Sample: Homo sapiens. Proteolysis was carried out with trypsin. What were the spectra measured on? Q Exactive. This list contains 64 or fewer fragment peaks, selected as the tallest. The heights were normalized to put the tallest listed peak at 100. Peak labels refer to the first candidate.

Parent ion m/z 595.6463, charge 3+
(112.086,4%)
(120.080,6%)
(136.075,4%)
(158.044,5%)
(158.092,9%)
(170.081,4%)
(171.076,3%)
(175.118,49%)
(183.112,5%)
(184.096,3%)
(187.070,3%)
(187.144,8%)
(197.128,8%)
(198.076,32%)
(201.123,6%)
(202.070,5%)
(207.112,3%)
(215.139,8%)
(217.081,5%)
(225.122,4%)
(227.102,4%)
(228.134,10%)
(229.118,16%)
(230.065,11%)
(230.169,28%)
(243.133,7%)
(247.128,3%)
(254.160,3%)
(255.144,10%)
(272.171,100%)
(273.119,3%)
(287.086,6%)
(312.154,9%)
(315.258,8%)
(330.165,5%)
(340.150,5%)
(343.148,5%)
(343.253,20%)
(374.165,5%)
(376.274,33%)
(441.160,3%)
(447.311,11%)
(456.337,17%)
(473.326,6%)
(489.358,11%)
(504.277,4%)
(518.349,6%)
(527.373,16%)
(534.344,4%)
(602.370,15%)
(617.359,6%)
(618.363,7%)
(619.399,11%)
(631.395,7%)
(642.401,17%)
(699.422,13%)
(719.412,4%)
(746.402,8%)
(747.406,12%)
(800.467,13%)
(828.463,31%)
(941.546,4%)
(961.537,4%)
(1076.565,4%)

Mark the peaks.
| m/z | ion |
|---|---|
| 175.12 | y1 +R |
| 272.17 | y2 +P |
| 343.25 | b1 +[+229.1629]-I |
| 456.34 | b2 +L |
| 527.37 | b3 +A |
| 642.40 | b4 +N[+0.9840] |
| 699.42 | b5 +G |
| 828.46 | b6 +E |
| 941.55 | b7 +I |
| 158.09 | y1-NH3 |
| 254.16 | y2-H2O |
| 255.14 | y2-NH3 |
| 315.26 | a1 |
| 800.47 | a6 |
| 187.07 | internal AN[+0.9840] |
| 215.14 | internal EI-CO |
| 225.12 | internal EI-H2O |
| 228.13 | internal VQ |
| 243.13 | internal EI |
| 112.09 | immonium R-NH3 |
| 230.17 | cleaved tag |

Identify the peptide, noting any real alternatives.
[+229.1629]-ILAN[+0.9840]GEIVQDDDPR - confident

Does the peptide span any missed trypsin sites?
No, none.

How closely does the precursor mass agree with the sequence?
Expected m/z 595.6458; deviation +0.9 ppm.

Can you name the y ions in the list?
y1 and y2.

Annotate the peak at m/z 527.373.
The ion observed at m/z 527.373 is b3. It represents the first 3 residues (ILA), charge 1+.